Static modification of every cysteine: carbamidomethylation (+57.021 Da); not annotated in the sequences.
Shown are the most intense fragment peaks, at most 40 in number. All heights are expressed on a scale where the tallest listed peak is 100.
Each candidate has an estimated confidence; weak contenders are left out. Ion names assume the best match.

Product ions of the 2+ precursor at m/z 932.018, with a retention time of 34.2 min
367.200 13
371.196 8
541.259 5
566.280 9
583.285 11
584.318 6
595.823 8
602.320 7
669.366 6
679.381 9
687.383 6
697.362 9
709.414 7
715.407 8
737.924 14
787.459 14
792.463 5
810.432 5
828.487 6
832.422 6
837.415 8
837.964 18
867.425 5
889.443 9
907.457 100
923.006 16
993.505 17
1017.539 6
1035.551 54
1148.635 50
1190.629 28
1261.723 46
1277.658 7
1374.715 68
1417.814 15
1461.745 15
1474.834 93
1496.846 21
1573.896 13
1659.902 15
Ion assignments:
- y3+, 367.200
- b4-H2O+, 371.196
- y5+, 583.285
- b6+, 602.320
- y12++, 709.414
- b7+, 715.407
- y13++, 737.924
- y14++, 787.459
- b8+, 828.487
- y8-H2O+, 889.443
- y8+, 907.457
- p-H2O++, 923.006
- y9-H2O+, 1017.539
- y9+, 1035.551
- y10+, 1148.635
- y11+, 1261.723
- y12+, 1417.814
- y13+, 1474.834
- b14+, 1496.846
- y14+, 1573.896
- b15+, 1659.902
First choice: STTVGK[Formyl]LLKPLNSEYGK
Certainty: good, 90%
Explained intensity: 68% | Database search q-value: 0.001 | Protein's organism: Arabidopsis thaliana | Neutral mass: 1862.021 Da | Order not fixed by the main ion series: S1-T3, P10-N12, S13-E14, G16-K17

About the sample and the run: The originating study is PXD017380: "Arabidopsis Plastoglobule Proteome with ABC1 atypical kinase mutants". The sample was sourced from Arabidopsis thaliana. The sample: strain: Col-0; time: 2.5 weeks growth; medium: soil, 16 hour photoperiod. Proteolysis: trypsin. MS instrument: Q Exactive.